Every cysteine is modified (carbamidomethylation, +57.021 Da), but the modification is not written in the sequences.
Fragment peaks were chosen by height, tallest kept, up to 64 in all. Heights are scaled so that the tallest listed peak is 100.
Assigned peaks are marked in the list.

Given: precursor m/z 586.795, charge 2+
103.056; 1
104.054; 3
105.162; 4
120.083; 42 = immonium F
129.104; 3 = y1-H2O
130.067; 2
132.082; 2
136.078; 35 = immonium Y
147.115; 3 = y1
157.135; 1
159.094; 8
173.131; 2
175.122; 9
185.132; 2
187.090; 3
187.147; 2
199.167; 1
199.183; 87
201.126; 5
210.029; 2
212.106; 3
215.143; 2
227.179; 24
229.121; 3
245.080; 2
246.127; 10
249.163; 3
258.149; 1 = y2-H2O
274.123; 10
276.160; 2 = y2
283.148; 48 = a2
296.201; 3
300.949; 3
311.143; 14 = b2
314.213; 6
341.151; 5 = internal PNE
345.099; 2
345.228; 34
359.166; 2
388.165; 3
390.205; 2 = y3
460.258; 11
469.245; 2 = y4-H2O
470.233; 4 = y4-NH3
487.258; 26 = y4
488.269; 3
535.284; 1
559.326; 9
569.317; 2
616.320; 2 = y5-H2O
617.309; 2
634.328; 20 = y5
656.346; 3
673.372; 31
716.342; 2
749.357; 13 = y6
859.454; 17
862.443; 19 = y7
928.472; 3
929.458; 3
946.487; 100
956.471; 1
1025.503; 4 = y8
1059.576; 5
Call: FYLDFPNEK - 0.99
Chemical formula: C57H77N11O16
Theoretical neutral mass: 1171.5550 Da
Explained intensity: 36%
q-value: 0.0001
Precursor neutral mass: 1171.575 Da
Residues the ladder does not order: none

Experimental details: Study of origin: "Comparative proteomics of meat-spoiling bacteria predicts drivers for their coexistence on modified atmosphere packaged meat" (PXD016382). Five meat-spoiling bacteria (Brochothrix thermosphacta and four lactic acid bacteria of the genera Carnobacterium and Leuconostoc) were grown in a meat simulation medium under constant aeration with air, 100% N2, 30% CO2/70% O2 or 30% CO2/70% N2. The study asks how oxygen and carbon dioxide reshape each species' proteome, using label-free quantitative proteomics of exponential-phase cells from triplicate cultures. The digesting enzyme was trypsin. The instrument was Q Exactive HF-X, and the fragmentation method was HCD.